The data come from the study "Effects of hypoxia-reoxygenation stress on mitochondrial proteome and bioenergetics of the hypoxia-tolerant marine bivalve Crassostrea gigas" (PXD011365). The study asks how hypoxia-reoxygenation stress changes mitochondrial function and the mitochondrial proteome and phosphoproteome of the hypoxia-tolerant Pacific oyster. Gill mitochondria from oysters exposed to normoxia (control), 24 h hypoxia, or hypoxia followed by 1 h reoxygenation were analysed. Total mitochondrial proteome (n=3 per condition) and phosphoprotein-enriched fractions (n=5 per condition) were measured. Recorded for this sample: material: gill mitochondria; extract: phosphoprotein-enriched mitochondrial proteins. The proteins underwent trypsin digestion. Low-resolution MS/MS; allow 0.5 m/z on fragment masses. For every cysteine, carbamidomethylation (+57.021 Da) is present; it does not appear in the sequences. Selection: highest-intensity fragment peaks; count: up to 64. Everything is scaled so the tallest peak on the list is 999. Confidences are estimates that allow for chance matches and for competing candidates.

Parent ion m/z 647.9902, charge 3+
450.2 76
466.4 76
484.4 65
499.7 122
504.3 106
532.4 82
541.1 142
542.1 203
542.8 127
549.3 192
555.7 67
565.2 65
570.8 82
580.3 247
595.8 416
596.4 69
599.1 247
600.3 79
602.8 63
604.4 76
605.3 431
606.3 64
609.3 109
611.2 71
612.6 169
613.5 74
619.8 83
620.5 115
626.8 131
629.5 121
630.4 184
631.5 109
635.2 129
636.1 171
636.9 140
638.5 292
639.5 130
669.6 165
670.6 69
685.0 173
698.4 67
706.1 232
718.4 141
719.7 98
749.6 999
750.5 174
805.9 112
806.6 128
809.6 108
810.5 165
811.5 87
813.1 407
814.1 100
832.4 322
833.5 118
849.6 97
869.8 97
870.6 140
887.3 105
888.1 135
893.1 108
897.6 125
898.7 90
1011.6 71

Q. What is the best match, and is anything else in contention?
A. GKYSEVFEAVNITNNEK
Confidence: 99%

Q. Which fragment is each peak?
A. 466.4 is y8^2, 504.3 is y4, 555.7 is b10^2, 565.2 is b5, 605.3 is y5, 606.3 is y5 M+1, 669.6 is b12^2, 718.4 is y6, 832.4 is y7, 833.5 is y7 M+1, 1011.6 is b9